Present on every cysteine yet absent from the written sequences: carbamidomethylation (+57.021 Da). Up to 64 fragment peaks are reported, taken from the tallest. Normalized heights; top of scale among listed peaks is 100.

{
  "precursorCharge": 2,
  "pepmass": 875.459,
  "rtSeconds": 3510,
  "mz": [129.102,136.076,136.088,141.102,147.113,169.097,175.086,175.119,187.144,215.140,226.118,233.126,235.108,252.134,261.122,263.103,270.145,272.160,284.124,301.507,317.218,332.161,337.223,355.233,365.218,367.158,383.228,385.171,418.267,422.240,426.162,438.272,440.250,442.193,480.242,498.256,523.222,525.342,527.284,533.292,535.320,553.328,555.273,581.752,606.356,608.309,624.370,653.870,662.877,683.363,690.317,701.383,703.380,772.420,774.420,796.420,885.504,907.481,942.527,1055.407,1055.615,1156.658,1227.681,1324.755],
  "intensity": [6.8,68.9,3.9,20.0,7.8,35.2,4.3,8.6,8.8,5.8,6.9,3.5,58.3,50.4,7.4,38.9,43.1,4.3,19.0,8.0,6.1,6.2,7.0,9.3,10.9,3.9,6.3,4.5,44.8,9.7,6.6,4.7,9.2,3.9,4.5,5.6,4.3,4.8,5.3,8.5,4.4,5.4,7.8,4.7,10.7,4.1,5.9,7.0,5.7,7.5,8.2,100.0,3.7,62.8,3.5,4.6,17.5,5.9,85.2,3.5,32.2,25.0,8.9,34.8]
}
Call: DFYPATLGLAPADTGLK
Conf.: firm
Modified residues: none
Theoretical neutral mass: 1748.8985 Da
Backbone bonds with an ion: 13 of 16
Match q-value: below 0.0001
From protein: Anthracycline biosynthesis protein DnrV (dnrV, Q9ZAU2)
Location: 166-182
Taxon: Streptomyces peucetius
Ions assigned:
129.102  y1-H2O
136.076  imm. Y
141.102  PA-CO internal
147.113  y1
169.097  PA internal
187.144  TL-CO internal
215.140  TL internal
233.126  YP-CO internal
235.108  a2
252.134  PAT-H2O internal
261.122  YP internal
263.103  b2
270.145  PAT internal
272.160  TLG internal
284.124  PAD internal
317.218  y3
332.161  YPA internal
355.233  LGLA internal
383.228  PATL internal
385.171  PADT internal
418.267  y4
426.162  b3
440.250  PATLG internal
442.193  PADTG internal
523.222  b4
533.292  y5
555.273  PADTGL internal
653.870  y14-H2O++
662.877  y14++
701.383  y7
772.420  y8
885.504  y9
942.527  y10
1055.615  y11
1156.658  y12
1324.755  y14

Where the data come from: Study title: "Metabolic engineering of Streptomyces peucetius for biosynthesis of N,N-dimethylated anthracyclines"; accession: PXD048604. Species of origin: Streptomyces peucetius subsp. caesius. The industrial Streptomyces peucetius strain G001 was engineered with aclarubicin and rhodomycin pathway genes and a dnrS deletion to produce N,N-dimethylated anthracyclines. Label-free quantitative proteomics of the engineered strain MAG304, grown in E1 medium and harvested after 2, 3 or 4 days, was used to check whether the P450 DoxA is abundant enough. Peptides were produced with trypsin as the protease. The fragmentation method was HCD, and the measurements were made on Q Exactive HF.